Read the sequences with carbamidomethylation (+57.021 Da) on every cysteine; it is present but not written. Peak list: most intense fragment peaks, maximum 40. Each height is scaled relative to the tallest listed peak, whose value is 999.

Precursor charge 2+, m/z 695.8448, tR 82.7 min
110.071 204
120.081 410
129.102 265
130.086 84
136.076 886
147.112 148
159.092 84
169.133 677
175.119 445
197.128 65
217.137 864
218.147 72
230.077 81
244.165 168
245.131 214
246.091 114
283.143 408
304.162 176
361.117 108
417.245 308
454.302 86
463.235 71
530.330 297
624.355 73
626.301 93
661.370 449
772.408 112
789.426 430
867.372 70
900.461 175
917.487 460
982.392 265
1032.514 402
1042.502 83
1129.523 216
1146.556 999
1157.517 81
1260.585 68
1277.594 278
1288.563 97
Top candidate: IMNDQQMLLER
ID confidence: confident
Molecular formula: C57H99N17O19S2 | Calculated mass: 1389.6745 Da | Precursor mass error: +0.4 ppm | Explained intensity: 58% | Bond coverage: 10 of 10 | Protein: N-acetylated-alpha-linked acidic dipeptidase 2 (Naalad2, Q9CZR2) | Location: 653-663 | Species: Mus musculus | Measured neutral mass: 1389.675 Da
Annotation:
- 1146.556: y9
- 217.137: a2
- 917.487: y7
- 661.370: y5
- 175.119: y1
- 789.426: y6
- 1032.514: y8
- 417.245: y3
- 530.330: y4
- 1277.594: y10
- 1129.523: y9-NH3
- 245.131: b2
- 304.162: y2
- 900.461: y7-NH3
- 246.091: int(MN)
- 772.408: y6-NH3
- 361.117: int(MND)
- 230.077: int(ND)

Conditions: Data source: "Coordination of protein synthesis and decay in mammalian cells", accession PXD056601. Sample source (organism): Mus musculus. Digest: trypsin. Instrument: Orbitrap Exploris 480, HCD.